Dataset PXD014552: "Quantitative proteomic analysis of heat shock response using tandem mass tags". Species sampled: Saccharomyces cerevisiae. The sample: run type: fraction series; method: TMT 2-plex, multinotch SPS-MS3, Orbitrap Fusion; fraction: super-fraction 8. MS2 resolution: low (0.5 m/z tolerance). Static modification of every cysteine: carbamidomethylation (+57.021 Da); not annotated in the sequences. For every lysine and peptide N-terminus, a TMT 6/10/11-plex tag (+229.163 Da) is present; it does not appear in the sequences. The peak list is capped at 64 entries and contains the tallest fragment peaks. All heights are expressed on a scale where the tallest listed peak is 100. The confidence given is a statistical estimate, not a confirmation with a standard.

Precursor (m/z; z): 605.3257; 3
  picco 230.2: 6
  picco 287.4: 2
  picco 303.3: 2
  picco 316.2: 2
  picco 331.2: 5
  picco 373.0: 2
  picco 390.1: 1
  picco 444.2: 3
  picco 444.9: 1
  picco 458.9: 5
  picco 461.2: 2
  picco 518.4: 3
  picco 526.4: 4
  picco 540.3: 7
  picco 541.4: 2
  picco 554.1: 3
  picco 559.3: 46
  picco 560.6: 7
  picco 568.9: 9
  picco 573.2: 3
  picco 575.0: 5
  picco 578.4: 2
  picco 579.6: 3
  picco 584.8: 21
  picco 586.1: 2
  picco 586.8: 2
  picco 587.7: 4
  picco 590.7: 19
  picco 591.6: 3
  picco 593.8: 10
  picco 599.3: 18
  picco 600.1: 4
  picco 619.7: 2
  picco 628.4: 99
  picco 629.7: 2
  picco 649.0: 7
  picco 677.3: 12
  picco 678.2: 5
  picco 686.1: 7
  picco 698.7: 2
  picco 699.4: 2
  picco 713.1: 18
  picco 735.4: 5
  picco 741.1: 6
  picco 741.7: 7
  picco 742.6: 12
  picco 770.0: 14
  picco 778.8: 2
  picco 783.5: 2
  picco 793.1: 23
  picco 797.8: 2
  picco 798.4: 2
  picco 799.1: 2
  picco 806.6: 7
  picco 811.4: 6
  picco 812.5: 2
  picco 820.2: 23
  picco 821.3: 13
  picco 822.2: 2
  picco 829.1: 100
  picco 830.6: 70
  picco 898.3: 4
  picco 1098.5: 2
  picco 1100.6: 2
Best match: TIDKYGCGAGGTR
Posterior probability: 0.99
Molecular formula: C71[13C]8H130N20[15N]2O24S | Calculated monoisotopic mass: 1812.9558 Da | Precursor error: -0.3 ppm | Precursor neutral mass: 1812.955 Da | Residues whose order the peaks leave open: none
Assigned peaks: b1 331.2; b4++ 458.9; y5 461.2; y6 518.4; b5++ 540.3; b3 559.3; b6++ 568.9; parent-H2O+++ 599.3; y10++ 628.4; b7++ 649.0; y11++ 686.1; b9++ 713.1; y8 735.4; y12++ 742.6; b11++ 770.0; b12++ 820.2; y9 898.3